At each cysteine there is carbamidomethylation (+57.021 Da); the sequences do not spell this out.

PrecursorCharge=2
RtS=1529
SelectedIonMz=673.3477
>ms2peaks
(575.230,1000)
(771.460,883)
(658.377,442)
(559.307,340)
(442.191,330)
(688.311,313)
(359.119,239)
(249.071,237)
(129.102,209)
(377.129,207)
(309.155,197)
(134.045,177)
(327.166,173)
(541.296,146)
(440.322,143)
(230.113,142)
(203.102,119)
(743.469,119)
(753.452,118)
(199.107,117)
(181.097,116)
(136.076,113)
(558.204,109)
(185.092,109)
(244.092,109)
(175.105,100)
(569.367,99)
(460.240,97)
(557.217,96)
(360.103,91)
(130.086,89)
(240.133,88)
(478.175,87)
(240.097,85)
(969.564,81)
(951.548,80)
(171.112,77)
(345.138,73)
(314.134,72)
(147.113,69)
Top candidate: TTEKVVLPTQDD - almost certain
Modified residues: none
Formula: C57H96N14O23
Intensity explained: 90%
Bond coverage: 9 of 11
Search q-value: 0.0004
Neutral mass: 1344.681 Da
Order not fixed by the main ion series: E3-K4
Annotation:
- y1, 134.045
- internal-PT-CO, 171.112
- a2, 175.105
- internal-PT-H2O, 181.097
- b2-H2O, 185.092
- internal-PT, 199.107
- b2, 203.102
- internal-TQ, 230.113
- internal-QD, 244.092
- y2, 249.071
- internal-PTQ-H2O, 309.155
- b3-H2O, 314.134
- internal-PTQ, 327.166
- internal-TQD, 345.138
- y3-H2O, 359.119
- y3-NH3, 360.103
- y3, 377.129
- internal-KVVL, 440.322
- internal-PTQD, 442.191
- b4, 460.240
- y4, 478.175
- b5-H2O, 541.296
- y5-H2O, 557.217
- y5-NH3, 558.204
- b5, 559.307
- y5, 575.230
- b6, 658.377
- y6, 688.311
- a7, 743.469
- b7-H2O, 753.452
- b7, 771.460
- b9-H2O, 951.548
- b9, 969.564

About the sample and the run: Protein digestion was performed with trypsin. Fragmentation by HCD.